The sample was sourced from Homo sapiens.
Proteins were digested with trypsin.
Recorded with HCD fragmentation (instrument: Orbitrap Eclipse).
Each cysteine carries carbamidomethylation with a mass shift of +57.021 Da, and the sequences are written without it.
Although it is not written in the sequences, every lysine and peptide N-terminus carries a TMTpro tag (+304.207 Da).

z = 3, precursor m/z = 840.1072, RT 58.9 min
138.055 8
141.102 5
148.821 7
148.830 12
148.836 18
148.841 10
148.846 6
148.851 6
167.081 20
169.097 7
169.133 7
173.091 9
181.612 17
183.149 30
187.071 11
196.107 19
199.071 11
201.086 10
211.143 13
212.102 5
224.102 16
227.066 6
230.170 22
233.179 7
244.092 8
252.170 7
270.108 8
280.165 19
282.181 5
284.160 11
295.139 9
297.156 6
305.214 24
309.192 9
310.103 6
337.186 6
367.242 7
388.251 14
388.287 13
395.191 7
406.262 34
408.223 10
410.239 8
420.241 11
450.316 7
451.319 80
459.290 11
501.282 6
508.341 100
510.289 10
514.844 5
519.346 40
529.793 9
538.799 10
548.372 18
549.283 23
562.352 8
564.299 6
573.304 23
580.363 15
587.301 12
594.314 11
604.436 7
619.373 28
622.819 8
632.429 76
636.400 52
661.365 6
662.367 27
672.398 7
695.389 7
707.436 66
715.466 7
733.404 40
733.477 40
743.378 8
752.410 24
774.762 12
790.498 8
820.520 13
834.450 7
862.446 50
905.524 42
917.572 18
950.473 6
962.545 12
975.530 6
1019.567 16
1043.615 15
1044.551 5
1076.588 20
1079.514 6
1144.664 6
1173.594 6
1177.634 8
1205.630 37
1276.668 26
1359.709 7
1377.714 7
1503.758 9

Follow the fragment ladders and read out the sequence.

The precursor ion at m/z 840.1072 carries charge 3+, so its neutral mass is 2517.300 Da.

y ladder (C-terminus first), start = water + proton (19.018):
y1 451.319: +432.301 = K(+304.21)
y2 508.341: +57.022 = G
y3 636.400: +128.059 = Q
y4 707.436: +71.036 = A
y5 820.520: +113.084 = L/I
y6 917.572: +97.052 = P
The gap from the last y ion to the whole peptide (MH+) is 1600.74, which corresponds to an unresolved gap

Here is the b series, read from the N-terminus and starting from a proton (1.007):
b1 406.262: +405.255 = T with the terminal +304.21
b2 519.346: +113.084 = L/I
b3 632.429: +113.083 = L/I
b4 733.477: +101.048 = T
b5 790.498: +57.021 = G
b6 905.524: +115.026 = D
b7 962.545: +57.021 = G
b8 1019.567: +57.022 = G
b9 1076.588: +57.021 = G
b10 1205.630: +129.042 = E
b11 1276.668: +71.038 = A
b12 1377.714: +101.046 = T

Joining the ladders at b 1377.714 and y 917.572: 224.03 = an unresolved gap

These singly charged ions give only part of the sequence: TLLTGDGGGEAT<gap 224.03>PLAQGK. Any L could be I.

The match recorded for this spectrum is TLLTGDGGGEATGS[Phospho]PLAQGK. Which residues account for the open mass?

224.03 Da is GS[Phospho], whose residues add up to 224.020.
Total: 2517.297 Da calculated, 2517.300 Da from the precursor.

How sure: 0.99
Interpreted peaks: 173.091 (internal AT), 183.149 (internal PL-CO), 187.071 (internal GE), 201.086 (internal EA), 211.143 (internal PL), 244.092 (internal GGE), 282.181 (internal PLA), 305.214 (tag ion), 406.262 (b1), 410.239 (internal PLAQ), 451.319 (y1), 459.290 (y6^2), 508.341 (y2), 519.346 (b2), 604.436 (a3), 619.373 (y3-NH3), 632.429 (b3), 636.400 (y3), 707.436 (y4), 715.466 (b4-H2O), 733.477 (b4), 790.498 (b5), 820.520 (y5), 905.524 (b6), 917.572 (y6), 962.545 (b7), 1019.567 (b8), 1043.615 (y8-H3PO4), 1076.588 (b9), 1144.664 (y9-H3PO4), 1177.634 (a10), 1205.630 (b10), 1276.668 (b11), 1359.709 (b12-H2O), 1377.714 (b12), 1503.758 (b14-H3PO4)